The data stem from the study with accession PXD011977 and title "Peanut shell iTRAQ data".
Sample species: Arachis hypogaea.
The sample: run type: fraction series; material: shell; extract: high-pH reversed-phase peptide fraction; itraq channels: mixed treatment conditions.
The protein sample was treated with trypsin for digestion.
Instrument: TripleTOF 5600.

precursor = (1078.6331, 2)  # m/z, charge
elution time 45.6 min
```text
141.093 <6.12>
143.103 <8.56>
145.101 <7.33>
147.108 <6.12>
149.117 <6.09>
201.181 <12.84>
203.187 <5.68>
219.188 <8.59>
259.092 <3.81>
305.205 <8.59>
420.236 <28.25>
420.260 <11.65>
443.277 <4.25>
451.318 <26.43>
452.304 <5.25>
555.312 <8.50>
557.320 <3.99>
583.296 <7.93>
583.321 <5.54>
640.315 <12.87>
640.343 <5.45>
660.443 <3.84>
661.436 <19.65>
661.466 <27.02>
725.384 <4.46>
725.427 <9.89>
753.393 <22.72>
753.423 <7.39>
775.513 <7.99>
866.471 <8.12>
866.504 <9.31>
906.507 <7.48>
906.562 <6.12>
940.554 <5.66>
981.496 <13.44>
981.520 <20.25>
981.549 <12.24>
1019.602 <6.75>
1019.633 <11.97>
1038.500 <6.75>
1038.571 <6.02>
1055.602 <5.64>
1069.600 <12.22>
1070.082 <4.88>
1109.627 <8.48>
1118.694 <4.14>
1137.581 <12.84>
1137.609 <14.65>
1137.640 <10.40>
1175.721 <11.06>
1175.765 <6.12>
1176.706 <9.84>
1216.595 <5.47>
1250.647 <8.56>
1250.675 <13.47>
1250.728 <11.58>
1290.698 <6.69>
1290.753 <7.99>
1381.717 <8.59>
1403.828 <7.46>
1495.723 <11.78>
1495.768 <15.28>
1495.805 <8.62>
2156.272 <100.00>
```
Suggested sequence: [iTRAQ8plex]-DYGLIDGVIMNPLK[iTRAQ8plex], toss-up; alternatively [iTRAQ8plex]-DYGLLDGVIMNPLK[iTRAQ8plex], toss-up
The sequence fits with Ile and with Leu.
Observed mass: 2155.252 Da
Peak assignments, taking the likeliest candidate:
b1: 420.236
y1: 451.318
a2: 555.312
b2: 583.296
b3: 640.315
y3: 661.466
b4: 753.423
b5: 866.504
b6: 981.520
y6: 1019.633
parent-H2O++: 1069.600
parent-NH3++: 1070.082
y7: 1118.694
b8: 1137.609
y8: 1175.721
b9: 1250.675
y9: 1290.753
b10: 1381.717
y10: 1403.828
b11: 1495.768